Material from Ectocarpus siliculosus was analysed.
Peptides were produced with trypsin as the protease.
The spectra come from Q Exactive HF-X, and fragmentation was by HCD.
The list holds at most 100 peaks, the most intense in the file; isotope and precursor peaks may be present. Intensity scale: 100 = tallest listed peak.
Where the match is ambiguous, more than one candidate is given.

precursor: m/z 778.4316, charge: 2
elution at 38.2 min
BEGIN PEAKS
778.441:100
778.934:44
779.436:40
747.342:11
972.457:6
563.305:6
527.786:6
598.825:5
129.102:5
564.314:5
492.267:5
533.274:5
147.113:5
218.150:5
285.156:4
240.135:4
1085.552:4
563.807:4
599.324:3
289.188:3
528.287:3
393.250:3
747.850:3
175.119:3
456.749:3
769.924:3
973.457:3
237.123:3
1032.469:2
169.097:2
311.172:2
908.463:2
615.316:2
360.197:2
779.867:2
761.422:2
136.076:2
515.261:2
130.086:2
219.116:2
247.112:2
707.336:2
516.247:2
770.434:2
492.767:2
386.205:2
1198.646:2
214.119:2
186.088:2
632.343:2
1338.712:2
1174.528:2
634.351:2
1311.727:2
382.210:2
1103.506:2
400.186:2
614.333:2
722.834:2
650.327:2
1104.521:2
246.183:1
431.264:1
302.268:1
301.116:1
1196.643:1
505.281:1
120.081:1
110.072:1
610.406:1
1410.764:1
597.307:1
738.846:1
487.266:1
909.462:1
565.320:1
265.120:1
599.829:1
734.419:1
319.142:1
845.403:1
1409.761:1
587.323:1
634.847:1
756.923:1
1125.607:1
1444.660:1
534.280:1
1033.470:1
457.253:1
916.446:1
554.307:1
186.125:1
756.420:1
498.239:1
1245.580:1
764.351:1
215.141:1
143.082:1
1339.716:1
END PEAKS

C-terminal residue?
Lysine, written K.

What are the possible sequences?
1) RTAGTPVSAAAAAAAAAK: 99%

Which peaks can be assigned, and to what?
147.113 (y1+) | 218.150 (y2+) | 289.188 (y3+) | 431.264 (y5+) | 614.333 (y15++) | 487.266 (b5+) | 456.749 (b10++) | 492.267 (b11++) | 527.786 (b12++) | 1125.607 (b13+) | 563.305 (b13++) | 1196.643 (b14+) | 598.825 (b14++) | 634.351 (b15++) | 1338.712 (b16+) | 1409.761 (b17+) | 129.102 (y1-H2O+) | 130.086 (y1-NH3+) | 554.307 (b13-H2O++) | 769.924 (prec-NH3++) | 214.119 (int. AAA) | 285.156 (int. AAAA) | 457.253 (b10++ isotope) | 492.767 (b11++ isotope) | 528.287 (b12++ isotope) | 563.807 (b13++ isotope) | 564.314 (b13++ 2nd isotope) | 599.324 (b14++ isotope) | 599.829 (b14++ 2nd isotope) | 634.847 (b15++ isotope) | 1339.716 (b16+ isotope) | 1410.764 (b17+ isotope)

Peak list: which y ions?
y1, y2, y3, y5 and y15.

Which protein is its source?
Uncharacterized protein (Esi_0281_0046, D8LK79), residues 538 to 555.

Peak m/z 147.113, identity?
Assignment for m/z 147.113: y1+, i.e. the last residue (K), charge 1+.